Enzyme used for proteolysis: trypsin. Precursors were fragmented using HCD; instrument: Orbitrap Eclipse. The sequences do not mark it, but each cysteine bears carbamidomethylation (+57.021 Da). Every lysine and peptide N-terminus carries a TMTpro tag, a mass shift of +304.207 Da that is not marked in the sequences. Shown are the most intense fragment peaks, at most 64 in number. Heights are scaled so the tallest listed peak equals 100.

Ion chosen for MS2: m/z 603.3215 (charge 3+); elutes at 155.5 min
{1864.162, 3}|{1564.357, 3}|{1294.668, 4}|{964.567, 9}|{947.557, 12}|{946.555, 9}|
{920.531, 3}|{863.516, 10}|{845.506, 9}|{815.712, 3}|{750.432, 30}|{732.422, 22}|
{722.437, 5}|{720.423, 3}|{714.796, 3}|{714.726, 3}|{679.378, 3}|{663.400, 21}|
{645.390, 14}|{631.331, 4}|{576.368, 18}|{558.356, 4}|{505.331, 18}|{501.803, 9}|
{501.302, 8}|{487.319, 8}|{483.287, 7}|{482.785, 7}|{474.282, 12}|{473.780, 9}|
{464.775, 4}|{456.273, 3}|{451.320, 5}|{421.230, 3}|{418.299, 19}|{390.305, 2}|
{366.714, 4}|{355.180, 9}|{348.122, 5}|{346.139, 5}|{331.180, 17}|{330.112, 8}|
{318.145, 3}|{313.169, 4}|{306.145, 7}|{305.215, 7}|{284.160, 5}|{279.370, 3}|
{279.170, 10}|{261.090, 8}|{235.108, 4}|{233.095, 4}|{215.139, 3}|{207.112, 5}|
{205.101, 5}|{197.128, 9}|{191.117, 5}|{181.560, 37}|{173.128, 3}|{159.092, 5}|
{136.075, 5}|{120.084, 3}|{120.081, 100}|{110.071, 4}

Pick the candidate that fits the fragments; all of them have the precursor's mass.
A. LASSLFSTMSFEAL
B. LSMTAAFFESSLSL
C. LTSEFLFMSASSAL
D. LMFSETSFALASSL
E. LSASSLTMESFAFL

Final answer: E, LSASSLTMESFAFL. Matched b and y ions by option: 3 for A, 2 for B, 1 for C, 1 for D and 8 for E.

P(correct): 0.99
Peaks accounted for:
- 279.170: y2
- 418.299: b1
- 505.331: b2
- 576.368: b3
- 663.400: b4
- 750.432: b5
- 863.516: b6
- 964.567: b7
- 487.319: b2-H2O
- 558.356: b3-H2O
- 645.390: b4-H2O
- 732.422: b5-H2O
- 845.506: b6-H2O
- 946.555: b7-H2O
- 390.305: a1
- 722.437: a5
- 197.128: internal LT-H2O
- 205.101: internal TM-CO
- 207.112: internal SF-CO
- 215.139: internal LT
- 233.095: internal TM
- 235.108: internal SF
- 261.090: internal ME
- 306.145: internal SFA
- 330.112: internal MES-H2O
- 348.122: internal MES
- 120.081: Imm-F
- 305.215: intact tag